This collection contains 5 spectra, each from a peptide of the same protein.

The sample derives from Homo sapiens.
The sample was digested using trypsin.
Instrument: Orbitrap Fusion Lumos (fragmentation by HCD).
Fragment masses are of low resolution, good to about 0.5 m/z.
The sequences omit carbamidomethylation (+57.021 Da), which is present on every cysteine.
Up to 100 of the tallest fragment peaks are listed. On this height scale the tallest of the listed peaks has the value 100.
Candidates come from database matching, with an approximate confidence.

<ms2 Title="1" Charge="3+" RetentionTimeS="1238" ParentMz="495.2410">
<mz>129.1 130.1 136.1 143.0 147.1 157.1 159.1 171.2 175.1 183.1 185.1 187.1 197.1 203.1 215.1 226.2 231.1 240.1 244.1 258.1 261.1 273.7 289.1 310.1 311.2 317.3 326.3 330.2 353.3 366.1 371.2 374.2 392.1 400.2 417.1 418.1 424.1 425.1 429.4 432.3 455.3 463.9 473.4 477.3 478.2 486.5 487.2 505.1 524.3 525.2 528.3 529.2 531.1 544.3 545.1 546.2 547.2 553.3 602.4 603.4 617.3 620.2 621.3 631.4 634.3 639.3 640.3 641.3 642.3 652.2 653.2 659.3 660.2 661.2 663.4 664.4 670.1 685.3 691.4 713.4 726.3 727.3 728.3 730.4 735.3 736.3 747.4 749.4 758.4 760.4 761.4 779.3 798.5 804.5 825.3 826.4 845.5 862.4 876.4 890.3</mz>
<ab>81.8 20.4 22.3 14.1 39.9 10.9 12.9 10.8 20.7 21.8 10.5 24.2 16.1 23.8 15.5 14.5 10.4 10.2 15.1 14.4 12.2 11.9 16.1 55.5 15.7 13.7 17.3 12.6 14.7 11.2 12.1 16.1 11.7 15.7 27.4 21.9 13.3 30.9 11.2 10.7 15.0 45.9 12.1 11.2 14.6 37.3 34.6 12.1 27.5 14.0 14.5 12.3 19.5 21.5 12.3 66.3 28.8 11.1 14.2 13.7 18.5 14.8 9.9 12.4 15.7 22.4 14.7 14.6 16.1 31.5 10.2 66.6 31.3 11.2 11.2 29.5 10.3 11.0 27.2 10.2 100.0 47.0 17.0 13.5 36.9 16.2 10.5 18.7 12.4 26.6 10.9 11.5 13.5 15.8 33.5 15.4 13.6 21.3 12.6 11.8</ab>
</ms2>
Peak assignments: 147.1 = y1+ +K, 310.1 = y2+ +Y, 425.1 = y3+ +D, 524.3 = y4+ +V, 639.3 = y5+ +D, 726.3 = y6+ +S, 825.3 = y7+ +V, 289.1 = b2+ +KC, 417.1 = b3+ +Q, 546.2 = b4+ +E, 273.7 = b4++, 659.3 = b5+ +L, 758.4 = b6+ +V, 845.5 = b7+ +S, 129.1 = y1-H2O+, 261.1 = a2+, 136.1 = immonium Y, 547.2 = b4+ isotope, 660.2 = b5+ isotope, 727.3 = y6+ isotope, 826.4 = y7+ isotope
Leading candidate: KCQELVSDVDYK
ID confidence: near certain, 99%
Next best: nothing close

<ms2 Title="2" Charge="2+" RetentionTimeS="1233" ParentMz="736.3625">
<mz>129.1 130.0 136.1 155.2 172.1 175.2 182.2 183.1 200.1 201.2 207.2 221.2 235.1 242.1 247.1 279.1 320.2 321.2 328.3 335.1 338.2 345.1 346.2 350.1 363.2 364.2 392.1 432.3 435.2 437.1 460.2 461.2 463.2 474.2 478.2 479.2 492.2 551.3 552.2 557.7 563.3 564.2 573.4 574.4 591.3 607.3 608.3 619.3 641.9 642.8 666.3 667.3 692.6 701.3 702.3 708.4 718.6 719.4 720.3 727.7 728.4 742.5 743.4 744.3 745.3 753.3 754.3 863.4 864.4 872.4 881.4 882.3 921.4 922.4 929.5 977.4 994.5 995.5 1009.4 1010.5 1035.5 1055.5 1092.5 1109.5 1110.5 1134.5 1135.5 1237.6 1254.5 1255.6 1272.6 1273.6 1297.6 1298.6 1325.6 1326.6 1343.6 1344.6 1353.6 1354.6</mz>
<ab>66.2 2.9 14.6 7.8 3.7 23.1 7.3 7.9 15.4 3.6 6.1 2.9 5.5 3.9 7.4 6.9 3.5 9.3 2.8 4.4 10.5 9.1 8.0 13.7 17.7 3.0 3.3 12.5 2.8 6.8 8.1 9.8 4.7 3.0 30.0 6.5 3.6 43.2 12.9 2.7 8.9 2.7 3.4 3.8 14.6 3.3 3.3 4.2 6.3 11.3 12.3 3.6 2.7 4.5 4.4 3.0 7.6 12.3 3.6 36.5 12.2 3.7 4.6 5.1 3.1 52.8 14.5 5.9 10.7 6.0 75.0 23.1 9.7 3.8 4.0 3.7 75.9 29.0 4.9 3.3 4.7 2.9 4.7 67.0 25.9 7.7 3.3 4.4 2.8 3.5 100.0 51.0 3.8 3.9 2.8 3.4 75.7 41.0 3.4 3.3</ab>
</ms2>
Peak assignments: 175.2 = y1+ +R, 338.2 = y2+ +Y, 437.1 = y3+ +V, 551.3 = y4+ +N, 666.3 = y5+ +D, 753.3 = y6+ +S, 881.4 = y7+ +Q, 994.5 = y8+ +L, 1109.5 = y9+ +D, 1272.6 = y10+ +Y, 1343.6 = y11+ +A, 200.1 = b2+ +KA, 363.2 = b3+ +Y, 478.2 = b4+ +D, 591.3 = b5+ +L, 719.4 = b6+ +Q, 921.4 = b8+ +SD, 1035.5 = b9+ +N, 1134.5 = b10+ +V, 1297.6 = b11+ +Y, 320.2 = y2-H2O+, 321.2 = y2-NH3+, 863.4 = y7-H2O+, 864.4 = y7-NH3+, 432.3 = y7-H2O++, 977.4 = y8-NH3+, 1092.5 = y9-NH3+, 1254.5 = y10-H2O+, 1255.6 = y10-NH3+, 1325.6 = y11-H2O+, 1326.6 = y11-NH3+, 182.2 = b2-H2O+, 183.1 = b2-NH3+, 345.1 = b3-H2O+, 460.2 = b4-H2O+, 461.2 = b4-NH3+, 573.4 = b5-H2O+, 574.4 = b5-NH3+, 701.3 = b6-H2O+, 172.1 = a2+, 335.1 = a3+, 563.3 = a5+, 727.7 = p-H2O++, 136.1 = immonium Y, 364.2 = b3+ isotope, 479.2 = b4+ isotope, 552.2 = y4+ isotope, 667.3 = y5+ isotope, 720.3 = b6+ isotope, 754.3 = y6+ isotope, 882.3 = y7+ isotope, 922.4 = b8+ isotope, 995.5 = y8+ isotope, 1110.5 = y9+ isotope, 1135.5 = b10+ isotope, 1273.6 = y10+ isotope, 1298.6 = b11+ isotope, 1344.6 = y11+ isotope
Leading candidate: KAYDLQSDNVYR
ID confidence: near certain, 99%
Next best: nothing close

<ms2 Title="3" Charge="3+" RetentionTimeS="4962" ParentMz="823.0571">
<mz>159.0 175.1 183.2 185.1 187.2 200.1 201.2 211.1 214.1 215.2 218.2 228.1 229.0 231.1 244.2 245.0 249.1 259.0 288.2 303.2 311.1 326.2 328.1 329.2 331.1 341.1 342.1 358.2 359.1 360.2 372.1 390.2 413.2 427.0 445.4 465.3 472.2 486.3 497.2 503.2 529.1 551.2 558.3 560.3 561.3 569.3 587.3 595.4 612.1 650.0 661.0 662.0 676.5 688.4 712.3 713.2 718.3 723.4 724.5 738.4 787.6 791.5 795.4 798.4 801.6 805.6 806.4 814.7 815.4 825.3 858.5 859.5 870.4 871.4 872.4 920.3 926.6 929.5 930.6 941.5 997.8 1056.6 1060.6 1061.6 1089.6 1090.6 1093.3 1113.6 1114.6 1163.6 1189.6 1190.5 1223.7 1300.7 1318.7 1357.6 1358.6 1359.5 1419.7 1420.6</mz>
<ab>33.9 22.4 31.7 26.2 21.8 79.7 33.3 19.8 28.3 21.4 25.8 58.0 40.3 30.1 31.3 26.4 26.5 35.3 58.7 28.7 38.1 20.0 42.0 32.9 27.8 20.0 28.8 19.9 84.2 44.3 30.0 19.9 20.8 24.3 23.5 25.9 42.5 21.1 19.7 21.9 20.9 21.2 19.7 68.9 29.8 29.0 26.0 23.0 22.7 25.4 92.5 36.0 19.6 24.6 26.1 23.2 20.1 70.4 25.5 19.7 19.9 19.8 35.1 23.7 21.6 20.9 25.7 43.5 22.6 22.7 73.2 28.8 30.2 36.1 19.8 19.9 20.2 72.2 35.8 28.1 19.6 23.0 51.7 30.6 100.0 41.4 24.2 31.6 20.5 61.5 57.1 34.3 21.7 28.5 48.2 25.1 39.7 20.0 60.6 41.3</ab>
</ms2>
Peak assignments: 175.1 = y1+ +R, 303.2 = y2+ +Q, 503.2 = y4+ +TV, 560.3 = y5+ +G, 723.4 = y6+ +Y, 870.4 = y7+ +M[Oxidation], 1113.6 = y9+ +GW, 1357.6 = y11+ +DE, 288.2 = b3+ +DGD, 359.1 = b4+ +A, 472.2 = b5+ +I, 798.4 = b8+ +INV, 486.3 = y4-NH3+, 341.1 = b4-H2O+, 331.1 = a4+, 159.0 = immonium W, 561.3 = y5+ isotope, 724.5 = y6+ isotope, 1114.6 = y9+ isotope
Leading candidate: DGDAIINVQAIDEGWM[Oxidation]YGTVQR
ID confidence: near certain, 99%
Next best: nothing close

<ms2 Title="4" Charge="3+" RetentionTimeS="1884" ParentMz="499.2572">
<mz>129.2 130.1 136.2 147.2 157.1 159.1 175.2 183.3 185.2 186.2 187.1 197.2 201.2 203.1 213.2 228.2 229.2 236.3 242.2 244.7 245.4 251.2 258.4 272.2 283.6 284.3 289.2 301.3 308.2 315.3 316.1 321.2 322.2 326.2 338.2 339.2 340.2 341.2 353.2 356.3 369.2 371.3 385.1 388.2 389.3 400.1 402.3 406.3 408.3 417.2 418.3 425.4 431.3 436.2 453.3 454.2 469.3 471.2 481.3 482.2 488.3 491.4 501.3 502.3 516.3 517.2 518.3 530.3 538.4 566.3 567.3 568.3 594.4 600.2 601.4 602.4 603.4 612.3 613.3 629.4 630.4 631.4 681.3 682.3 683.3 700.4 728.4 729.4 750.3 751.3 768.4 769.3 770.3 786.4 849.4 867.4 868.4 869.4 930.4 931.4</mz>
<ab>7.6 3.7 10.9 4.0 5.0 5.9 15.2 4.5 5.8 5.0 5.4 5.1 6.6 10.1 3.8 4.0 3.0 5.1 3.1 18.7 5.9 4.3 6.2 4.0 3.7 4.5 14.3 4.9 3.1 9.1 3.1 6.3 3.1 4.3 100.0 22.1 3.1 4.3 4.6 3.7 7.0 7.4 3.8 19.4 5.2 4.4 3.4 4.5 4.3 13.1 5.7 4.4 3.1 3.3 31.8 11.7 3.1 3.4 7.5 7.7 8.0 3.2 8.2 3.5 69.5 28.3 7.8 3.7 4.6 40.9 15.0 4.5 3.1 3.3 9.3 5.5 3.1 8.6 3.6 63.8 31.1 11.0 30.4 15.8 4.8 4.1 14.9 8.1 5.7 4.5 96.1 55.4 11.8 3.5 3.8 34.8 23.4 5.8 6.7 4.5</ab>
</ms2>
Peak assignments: 175.2 = y1+ +R, 338.2 = y2+ +Y, 453.3 = y3+ +D, 566.3 = y4+ +I, 681.3 = y5+ +D, 768.4 = y6+ +S, 867.4 = y7+ +V, 289.2 = b2+ +KC, 417.2 = b3+ +Q, 516.3 = b4+ +V, 629.4 = b5+ +L, 315.3 = b5++, 728.4 = b6+ +V, 408.3 = b7++ +S, 930.4 = b8+ +D, 321.2 = y2-NH3+, 436.2 = y3-NH3+, 272.2 = b2-NH3+, 612.3 = b5-NH3+, 601.4 = a5+, 136.2 = immonium Y, 454.2 = y3+ isotope, 517.2 = b4+ isotope, 567.3 = y4+ isotope, 613.3 = b5-NH3+ isotope, 630.4 = b5+ isotope, 682.3 = y5+ isotope, 729.4 = b6+ isotope, 769.3 = y6+ isotope, 868.4 = y7+ isotope, 931.4 = b8+ isotope
Leading candidate: KCQVLVSDIDYR
ID confidence: near certain, 99%
Next best: nothing close

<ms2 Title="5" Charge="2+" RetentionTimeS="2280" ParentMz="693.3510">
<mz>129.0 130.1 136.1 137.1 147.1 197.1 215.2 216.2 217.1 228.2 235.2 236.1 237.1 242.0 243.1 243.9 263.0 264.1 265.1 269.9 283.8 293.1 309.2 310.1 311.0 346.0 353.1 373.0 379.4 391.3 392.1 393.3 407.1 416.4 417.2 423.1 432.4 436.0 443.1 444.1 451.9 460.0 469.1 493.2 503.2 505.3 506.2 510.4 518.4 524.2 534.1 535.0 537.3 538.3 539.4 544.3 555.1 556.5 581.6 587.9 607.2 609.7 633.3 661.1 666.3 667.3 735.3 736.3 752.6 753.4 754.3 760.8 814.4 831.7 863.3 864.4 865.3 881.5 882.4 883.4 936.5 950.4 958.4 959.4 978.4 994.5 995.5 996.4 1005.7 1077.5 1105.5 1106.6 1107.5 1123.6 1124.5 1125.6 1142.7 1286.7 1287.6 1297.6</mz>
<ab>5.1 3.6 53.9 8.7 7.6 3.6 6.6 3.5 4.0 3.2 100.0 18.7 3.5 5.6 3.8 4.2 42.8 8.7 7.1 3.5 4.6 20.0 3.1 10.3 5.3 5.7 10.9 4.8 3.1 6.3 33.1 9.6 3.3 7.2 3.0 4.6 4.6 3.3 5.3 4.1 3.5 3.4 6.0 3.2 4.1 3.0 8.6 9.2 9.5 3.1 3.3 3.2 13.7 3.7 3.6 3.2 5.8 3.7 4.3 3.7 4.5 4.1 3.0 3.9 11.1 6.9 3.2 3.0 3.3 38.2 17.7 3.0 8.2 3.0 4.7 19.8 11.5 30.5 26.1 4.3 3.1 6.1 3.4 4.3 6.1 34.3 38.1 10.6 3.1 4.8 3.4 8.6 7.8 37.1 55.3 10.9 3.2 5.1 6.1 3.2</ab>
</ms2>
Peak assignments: 147.1 = y1+ +K, 310.1 = y2+ +Y, 537.3 = y4+ +NL, 666.3 = y5+ +E, 753.4 = y6+ +S, 881.5 = y7+ +Q, 994.5 = y8+ +L, 1123.6 = y9+ +E, 263.0 = b2+ +VY, 392.1 = b3+ +E, 505.3 = b4+ +L, 633.3 = b5+ +Q, 293.1 = y2-NH3+, 735.3 = y6-H2O+, 863.3 = y7-H2O+, 864.4 = y7-NH3+, 1105.5 = y9-H2O+, 1106.6 = y9-NH3+, 235.2 = a2+, 136.1 = immonium Y, 393.3 = b3+ isotope, 538.3 = y4+ isotope, 754.3 = y6+ isotope, 865.3 = y7-NH3+ isotope
Leading candidate: VYELQSENLYK
ID confidence: near certain, 99%
Next best: nothing close

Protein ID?
Nebulin (NEB, P20929).